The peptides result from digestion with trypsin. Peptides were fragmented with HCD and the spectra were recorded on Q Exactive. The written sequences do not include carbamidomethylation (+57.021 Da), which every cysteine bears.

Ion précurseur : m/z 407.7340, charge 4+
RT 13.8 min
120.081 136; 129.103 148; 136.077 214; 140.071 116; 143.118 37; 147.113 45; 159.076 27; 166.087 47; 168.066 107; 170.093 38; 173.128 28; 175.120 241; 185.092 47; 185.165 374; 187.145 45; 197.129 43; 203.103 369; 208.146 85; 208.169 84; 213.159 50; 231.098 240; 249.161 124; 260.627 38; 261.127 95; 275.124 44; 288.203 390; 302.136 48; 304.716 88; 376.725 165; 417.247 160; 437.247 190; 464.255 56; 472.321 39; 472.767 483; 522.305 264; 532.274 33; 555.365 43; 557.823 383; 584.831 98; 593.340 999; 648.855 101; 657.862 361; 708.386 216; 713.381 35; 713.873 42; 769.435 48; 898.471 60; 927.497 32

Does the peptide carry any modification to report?
No, nothing to report.

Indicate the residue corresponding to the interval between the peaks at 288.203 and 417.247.
Taking the difference yields 129.044, in agreement with glutamate (E), residue mass 129.043.

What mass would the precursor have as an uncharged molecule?
(m/z − 1.00728) × 4 = 1626.907 Da.

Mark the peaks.
175.120 y1 +R | 288.203 y2 +L | 417.247 y3 +E | 532.274 y4 +D | 437.247 y7^2 +GKR | 472.767 y8^2 +A | 522.305 y9^2 +V | 557.823 y10^2 +A | 593.340 y11^2 +A | 657.862 y12^2 +E | 708.386 y13^2 +T | 213.159 b2 +VL | 927.497 y8-NH3 | 464.255 y8-NH3^2 | 584.831 y11-NH3^2 | 648.855 y12-H2O^2 | 185.165 a2 | 203.103 int TE-CO | 231.098 int TE | 302.136 int TEA

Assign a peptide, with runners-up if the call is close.
VLTEAAVAGKRDELR [confident, 99%]

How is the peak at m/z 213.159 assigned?
m/z: 213.159 | Ion: b2 | Description: the first 2 residues (VL), charge 1+

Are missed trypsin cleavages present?
Cleavage was missed after K10 and R11, for a total of 2.